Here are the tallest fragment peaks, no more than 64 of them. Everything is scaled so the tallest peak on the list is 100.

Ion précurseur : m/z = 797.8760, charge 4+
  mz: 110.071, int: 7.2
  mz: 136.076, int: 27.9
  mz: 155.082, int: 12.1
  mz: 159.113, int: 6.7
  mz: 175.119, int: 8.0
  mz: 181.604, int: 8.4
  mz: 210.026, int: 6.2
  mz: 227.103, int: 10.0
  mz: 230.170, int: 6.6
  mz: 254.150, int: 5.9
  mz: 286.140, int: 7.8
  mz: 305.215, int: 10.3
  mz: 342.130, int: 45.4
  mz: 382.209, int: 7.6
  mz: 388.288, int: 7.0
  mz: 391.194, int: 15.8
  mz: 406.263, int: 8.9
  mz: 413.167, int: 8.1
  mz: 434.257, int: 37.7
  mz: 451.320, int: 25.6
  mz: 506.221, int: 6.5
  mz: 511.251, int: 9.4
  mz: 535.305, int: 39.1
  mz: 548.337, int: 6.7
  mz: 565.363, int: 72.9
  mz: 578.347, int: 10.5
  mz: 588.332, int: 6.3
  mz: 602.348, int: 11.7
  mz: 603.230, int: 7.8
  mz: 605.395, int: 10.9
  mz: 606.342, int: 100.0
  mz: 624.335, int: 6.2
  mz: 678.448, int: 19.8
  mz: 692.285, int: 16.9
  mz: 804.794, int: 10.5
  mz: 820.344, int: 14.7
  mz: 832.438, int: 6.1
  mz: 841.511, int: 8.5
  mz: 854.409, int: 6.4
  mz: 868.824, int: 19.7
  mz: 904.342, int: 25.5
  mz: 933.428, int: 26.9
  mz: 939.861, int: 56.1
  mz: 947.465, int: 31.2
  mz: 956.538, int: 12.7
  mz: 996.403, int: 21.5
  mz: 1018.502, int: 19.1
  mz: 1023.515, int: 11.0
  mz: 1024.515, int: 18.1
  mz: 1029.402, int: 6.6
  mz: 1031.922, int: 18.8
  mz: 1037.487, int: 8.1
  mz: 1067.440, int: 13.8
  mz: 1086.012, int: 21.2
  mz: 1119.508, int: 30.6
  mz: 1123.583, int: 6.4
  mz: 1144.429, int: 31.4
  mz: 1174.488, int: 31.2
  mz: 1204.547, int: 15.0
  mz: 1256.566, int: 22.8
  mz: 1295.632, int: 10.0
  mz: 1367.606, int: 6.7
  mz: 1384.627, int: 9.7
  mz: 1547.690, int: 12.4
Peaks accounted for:
110.071  imm. H
136.076  imm. Y
155.082  internal-PG
175.119  y1
227.103  internal-PE
254.150  internal-PGV
305.215  cleaved tag
342.130  internal-PED
382.209  internal-PGVQ
391.194  y3
406.263  b1
413.167  internal-APED
506.221  y4
511.251  internal-PGVQE
535.305  b2
578.347  a3
588.332  b3-H2O
606.342  b3
624.335  internal-PGVQEL
692.285  y6
820.344  y7
832.438  b5
933.428  y8
947.465  b6
1018.502  b7
1037.487  y17 2+
1086.012  y18 2+
1119.508  y9
1256.566  y10
1367.606  y11-NH3
1384.627  y11
1547.690  y12
ID: (tmtpro)-TEAPEDAPGVQELYQHWLQGEDSER, probability 0.90
Mods: a TMTpro tag on the N-terminus
Elemental formula: C132[13C]7H207N35[15N]2O49
Precursor error: -8.5 ppm
Intensity explained: 51%
Backbone bonds with an ion: 17 of 24
From protein: Cytosolic iron-sulfur assembly component 3 (Ciao3, Q7TMW6)
Order not shown by the fragments: P4-E5, G9-L13, G20-E21, S23-E24

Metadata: Sample from Mus musculus. The digest was prepared with trypsin. Run on Orbitrap Eclipse, fragmented with HCD.